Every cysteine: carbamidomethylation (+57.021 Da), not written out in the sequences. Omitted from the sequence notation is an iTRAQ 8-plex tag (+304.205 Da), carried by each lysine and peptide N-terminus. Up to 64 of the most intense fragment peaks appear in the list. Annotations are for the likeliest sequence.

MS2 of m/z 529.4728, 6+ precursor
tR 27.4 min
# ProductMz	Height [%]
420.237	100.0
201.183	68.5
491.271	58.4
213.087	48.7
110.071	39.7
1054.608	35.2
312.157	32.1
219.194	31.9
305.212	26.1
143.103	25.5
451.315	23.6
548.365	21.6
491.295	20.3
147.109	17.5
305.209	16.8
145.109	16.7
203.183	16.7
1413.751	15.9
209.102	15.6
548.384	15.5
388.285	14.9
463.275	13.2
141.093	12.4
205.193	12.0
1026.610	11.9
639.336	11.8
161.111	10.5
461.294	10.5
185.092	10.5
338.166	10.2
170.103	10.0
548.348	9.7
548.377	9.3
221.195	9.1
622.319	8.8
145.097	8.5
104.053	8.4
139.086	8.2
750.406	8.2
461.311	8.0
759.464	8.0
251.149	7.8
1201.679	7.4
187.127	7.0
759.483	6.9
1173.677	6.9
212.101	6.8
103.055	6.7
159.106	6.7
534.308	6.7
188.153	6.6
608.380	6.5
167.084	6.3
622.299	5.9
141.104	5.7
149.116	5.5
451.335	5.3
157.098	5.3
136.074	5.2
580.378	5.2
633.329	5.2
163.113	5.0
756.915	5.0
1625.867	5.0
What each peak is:
  451.32 y1 +K
  548.37 y2 +P
  759.46 y4 +PN
  420.24 b1 +D
  491.27 b2 +A
  622.32 b3 +M
  1054.61 b4 +K
  1201.68 b5 +F
  1413.75 b7 +PD
  756.92 b8²⁺ +V
  463.28 a2
  1026.61 a4
  1173.68 a5
  312.16 internal PDV
  633.33 internal PDVIHA
  104.05 immonium M
  110.07 immonium H
  305.21 intact tag
Candidates: {"DAMKFPDVIHAFKPNPK": "confident"}
Mods: only the fixed ones
Chemical formula: C119[13C]28H235N35[15N]4O35S
Monoisotopic mass: 3170.8349 Da
Precursor mass error: -13.2 ppm
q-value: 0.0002
Measured neutral mass: 3170.793 Da
Order not shown by the fragments: P6-D7, I9-K13, P14-N15

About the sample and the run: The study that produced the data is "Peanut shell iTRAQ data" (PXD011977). Sample source (organism): Arachis hypogaea. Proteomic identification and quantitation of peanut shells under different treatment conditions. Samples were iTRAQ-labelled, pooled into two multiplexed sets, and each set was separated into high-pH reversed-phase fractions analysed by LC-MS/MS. The sample: run type: fraction series; material: shell; extract: high-pH reversed-phase peptide fraction; itraq channels: mixed treatment conditions. The protease used was trypsin. Instrument: TripleTOF 5600.